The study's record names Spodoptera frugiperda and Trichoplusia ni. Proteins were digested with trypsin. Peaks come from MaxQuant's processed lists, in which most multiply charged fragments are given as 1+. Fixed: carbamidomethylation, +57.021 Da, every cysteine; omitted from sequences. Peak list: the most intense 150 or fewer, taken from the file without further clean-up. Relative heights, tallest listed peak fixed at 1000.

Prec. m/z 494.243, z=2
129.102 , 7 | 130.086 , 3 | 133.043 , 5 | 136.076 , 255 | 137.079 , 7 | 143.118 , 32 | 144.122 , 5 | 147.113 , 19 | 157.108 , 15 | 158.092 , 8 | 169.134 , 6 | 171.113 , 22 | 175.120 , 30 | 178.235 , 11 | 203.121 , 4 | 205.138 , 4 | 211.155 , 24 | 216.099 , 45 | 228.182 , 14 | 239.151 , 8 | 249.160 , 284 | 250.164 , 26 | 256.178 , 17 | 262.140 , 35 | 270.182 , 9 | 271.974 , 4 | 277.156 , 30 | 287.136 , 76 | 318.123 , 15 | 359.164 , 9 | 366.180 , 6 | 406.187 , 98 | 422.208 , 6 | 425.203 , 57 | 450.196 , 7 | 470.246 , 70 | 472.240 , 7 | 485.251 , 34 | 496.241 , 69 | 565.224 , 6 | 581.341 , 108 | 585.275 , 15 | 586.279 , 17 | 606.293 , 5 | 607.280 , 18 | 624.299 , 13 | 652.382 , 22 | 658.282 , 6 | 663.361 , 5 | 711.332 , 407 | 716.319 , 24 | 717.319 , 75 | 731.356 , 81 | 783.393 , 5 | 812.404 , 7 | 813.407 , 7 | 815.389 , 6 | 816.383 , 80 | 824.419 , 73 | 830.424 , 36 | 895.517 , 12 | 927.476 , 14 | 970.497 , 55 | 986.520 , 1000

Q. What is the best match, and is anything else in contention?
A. YISQAYDK (99%)

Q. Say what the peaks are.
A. 711.332 y6; 249.160 a2; 136.076 imm Y; 287.136 internal SQA; 824.419 y7; 496.241 y4; 425.203 y3; 262.140 y2; 277.156 b2; 250.164 a2 isotope; 147.113 y1; 624.299 y5; 129.102 y1-H2O; 137.079 imm Y isotope; 450.196 internal SQAY; 606.293 y5-H2O; 130.086 y1-NH3